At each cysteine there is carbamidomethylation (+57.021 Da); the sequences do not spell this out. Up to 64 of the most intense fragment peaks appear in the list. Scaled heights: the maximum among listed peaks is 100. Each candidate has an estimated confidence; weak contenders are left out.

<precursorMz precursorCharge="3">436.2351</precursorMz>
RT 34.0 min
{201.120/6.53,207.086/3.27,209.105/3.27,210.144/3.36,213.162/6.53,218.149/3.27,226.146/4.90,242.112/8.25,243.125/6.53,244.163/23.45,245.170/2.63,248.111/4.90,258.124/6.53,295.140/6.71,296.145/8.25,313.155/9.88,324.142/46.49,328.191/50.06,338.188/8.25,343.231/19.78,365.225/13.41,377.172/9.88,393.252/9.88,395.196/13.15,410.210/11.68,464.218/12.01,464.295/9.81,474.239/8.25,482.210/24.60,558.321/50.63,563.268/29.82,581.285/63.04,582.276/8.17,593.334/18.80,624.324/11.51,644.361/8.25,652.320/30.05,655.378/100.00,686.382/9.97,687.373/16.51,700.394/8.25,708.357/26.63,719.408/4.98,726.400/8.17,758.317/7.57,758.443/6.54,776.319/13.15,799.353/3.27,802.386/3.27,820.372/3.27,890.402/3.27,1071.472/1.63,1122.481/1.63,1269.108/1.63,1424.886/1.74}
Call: EVIEAIAESAFK
Estimated probability: 25%
Lower-ranked matches: none
Peak labels: 201.12 a2+; 365.23 y3+; 410.21 y8-NH3++; 474.24 y9-H2O++; 563.27 y5-H2O+; 581.29 y5+; 652.32 y6+; 655.38 b6+; 726.40 b7+

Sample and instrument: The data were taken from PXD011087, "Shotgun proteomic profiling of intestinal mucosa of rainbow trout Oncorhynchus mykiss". Taxonomy: Oncorhynchus mykiss. Sample details: material: posterior intestinal mucosa; treatment: Yersinia ruckeri biotype 2 (A7959-11) bath exposure; time: 3 days post exposure; extract: FASP tryptic digest. Digestion enzyme: trypsin. The mass spectrometer was TripleTOF 5600.